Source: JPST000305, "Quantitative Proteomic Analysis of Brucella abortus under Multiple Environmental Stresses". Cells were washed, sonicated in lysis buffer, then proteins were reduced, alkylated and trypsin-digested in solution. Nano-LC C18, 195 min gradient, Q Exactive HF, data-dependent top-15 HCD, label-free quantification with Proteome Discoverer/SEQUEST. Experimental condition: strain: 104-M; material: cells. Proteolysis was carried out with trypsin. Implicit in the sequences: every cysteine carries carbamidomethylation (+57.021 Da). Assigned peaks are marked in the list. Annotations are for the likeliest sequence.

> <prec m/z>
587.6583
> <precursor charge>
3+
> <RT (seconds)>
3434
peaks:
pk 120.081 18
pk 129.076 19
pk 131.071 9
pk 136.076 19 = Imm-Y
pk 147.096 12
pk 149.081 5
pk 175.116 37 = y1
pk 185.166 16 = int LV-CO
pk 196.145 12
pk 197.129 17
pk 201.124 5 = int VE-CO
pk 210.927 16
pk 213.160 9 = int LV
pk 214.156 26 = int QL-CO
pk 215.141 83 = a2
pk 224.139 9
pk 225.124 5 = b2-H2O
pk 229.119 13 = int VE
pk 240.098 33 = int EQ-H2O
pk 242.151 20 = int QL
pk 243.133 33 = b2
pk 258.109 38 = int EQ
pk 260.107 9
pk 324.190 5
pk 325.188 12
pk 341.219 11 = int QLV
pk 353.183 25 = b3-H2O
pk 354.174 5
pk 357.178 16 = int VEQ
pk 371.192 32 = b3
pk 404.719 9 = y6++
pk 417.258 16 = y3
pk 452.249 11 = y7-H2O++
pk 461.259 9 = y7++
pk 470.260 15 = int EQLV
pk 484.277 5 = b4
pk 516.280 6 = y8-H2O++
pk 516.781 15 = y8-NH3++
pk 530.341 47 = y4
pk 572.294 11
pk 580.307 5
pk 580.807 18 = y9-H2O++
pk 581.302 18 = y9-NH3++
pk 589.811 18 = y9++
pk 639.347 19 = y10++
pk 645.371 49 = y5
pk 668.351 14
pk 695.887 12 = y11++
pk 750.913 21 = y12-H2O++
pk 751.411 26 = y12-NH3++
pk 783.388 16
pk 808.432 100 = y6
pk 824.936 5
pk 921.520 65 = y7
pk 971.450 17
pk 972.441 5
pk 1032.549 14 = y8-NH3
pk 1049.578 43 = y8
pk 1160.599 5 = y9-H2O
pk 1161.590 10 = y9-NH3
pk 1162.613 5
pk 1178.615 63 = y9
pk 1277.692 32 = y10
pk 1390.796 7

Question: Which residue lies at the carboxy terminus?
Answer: Arginine, symbol R.

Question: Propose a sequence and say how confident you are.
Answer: IEQLVEQLYDINKR [0.99]

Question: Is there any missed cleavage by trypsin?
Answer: The missed-cleavage count is 1, with no cut after K13.

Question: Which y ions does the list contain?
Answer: y1, y3, y4, y5, y6, y7, y8, y9, y10 and y11.

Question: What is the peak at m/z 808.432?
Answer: The m/z 808.432 peak is y6, meaning the last 6 residues (YDINKR), charge 1+.